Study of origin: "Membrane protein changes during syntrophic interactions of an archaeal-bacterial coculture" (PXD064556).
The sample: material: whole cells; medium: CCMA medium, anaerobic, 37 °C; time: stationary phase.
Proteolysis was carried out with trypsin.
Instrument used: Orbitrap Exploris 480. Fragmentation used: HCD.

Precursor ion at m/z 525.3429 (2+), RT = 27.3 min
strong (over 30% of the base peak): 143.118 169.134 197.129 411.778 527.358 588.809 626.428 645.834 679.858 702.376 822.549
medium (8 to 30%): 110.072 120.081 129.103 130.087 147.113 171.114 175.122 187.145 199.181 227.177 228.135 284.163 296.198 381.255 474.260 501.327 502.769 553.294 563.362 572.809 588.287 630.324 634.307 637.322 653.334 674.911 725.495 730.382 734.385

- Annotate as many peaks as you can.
  147.113,y1
527.358,y5
626.428,y6
725.495,y7
822.549,y8
411.778,y8(2+)
228.135,b3
129.103,y1-H2O
130.087,y1-NH3
296.198,internal VPV
563.362,internal PVVPVA

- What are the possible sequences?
  AGVPVVPVALK [99%]

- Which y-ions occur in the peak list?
  y1, y5, y6, y7 and y8.

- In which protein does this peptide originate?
  1-acyl-sn-glycerol-3-phosphate acyltransferase, putative (DVU_1688, Q72BE8, Nitratidesulfovibrio vulgaris), residues 194 to 204.

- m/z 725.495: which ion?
  m/z 725.495 is assigned as y7, that is, the last 7 residues (VVPVALK), charge 1+.

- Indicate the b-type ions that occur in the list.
  b3.